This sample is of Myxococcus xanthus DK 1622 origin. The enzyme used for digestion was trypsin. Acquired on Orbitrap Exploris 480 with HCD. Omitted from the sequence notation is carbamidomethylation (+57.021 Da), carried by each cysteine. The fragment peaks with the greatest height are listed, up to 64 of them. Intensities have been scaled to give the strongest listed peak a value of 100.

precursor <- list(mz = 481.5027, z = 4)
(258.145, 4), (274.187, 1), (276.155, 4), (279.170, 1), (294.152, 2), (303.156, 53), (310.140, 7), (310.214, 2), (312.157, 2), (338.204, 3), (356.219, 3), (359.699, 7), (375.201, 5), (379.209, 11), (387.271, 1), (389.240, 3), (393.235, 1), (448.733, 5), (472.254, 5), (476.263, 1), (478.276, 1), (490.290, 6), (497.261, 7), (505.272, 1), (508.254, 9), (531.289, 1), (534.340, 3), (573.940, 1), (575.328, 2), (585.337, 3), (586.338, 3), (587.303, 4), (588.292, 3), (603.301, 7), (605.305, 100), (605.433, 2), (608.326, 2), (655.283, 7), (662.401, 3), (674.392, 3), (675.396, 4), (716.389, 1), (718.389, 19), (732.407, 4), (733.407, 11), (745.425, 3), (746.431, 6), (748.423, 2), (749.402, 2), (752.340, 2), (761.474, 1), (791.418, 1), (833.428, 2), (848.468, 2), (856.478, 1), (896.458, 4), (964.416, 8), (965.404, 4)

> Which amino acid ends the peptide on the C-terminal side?
Lysine (K)

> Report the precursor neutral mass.
By the relation M = (m/z − 1.00728) × 4, M is 1921.982 Da.

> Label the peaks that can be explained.
605.305 [y5]; 303.156 [y5^2+]; 718.389 [y6]; 603.301 [b11^2+]; 497.261 [b9^2+]; 359.699 [y6^2+]; 655.283 [int. PDSAHF]; 310.140 [int. PPD]; 490.290 [y4]; 448.733 [b8^2+]; 375.201 [b7^2+]; 587.303 [y5-H2O]; 276.155 [y2]; 896.458 [b8]; 258.145 [y2-H2O]; 389.240 [y3]; 588.292 [y5-NH3]; 749.402 [b7]; 833.428 [y7]; 294.152 [y5-H2O^2+]; 505.272 [y9-H2O^2+]

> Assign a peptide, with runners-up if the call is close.
KIPDSAHFPPDIDTLEK [secure]

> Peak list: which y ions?
y2, y3, y4, y5, y6 and y7.